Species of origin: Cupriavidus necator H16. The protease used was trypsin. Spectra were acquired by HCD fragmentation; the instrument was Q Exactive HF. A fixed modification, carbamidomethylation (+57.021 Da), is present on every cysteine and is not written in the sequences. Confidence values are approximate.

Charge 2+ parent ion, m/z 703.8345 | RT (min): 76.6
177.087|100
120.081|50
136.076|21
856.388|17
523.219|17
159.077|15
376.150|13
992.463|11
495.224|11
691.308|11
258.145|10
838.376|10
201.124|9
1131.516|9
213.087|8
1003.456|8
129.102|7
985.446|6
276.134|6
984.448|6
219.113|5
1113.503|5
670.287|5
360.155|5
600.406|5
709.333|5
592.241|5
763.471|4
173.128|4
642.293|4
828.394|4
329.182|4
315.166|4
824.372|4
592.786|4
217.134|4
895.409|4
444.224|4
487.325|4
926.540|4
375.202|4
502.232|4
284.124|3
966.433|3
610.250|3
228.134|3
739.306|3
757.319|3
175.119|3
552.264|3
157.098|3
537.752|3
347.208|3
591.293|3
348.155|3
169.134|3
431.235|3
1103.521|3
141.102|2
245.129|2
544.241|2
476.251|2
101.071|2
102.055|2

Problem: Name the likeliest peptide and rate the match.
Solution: FPDYFSVFAGVTG (prob. 0.99)

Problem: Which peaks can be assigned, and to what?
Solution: immonium F 120.081, int GV-CO 129.102, immonium Y 136.076, int GV 157.098, y2-H2O 159.077, int VT-CO 173.128, y2 177.087, int VT 201.124, int PD 213.087, a2 217.134, int FA 219.113, int AGV 228.134, b2 245.129, y3-H2O 258.145, int FAG 276.134, y4-H2O 315.166, int AGVT 329.182, b3 360.155, int VFAG 375.202, int PDY 376.150, a4 495.224, b4 523.219, int PDYFS 610.250, a5 642.293, b5 670.287, b6-H2O 739.306, b6 757.319, a7 828.394, b7-H2O 838.376, b7 856.388, b8-H2O 985.446, b8 1003.456, a10 1103.521, b10-H2O 1113.503, b10 1131.516

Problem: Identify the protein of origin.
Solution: 3-phosphoshikimate 1-carboxyvinyltransferase (aroA, Q0KDH9), residues 422 to 434.

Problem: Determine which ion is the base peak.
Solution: m/z 177.087 is labelled y2, which refers to the last 2 residues (TG), charge 1+.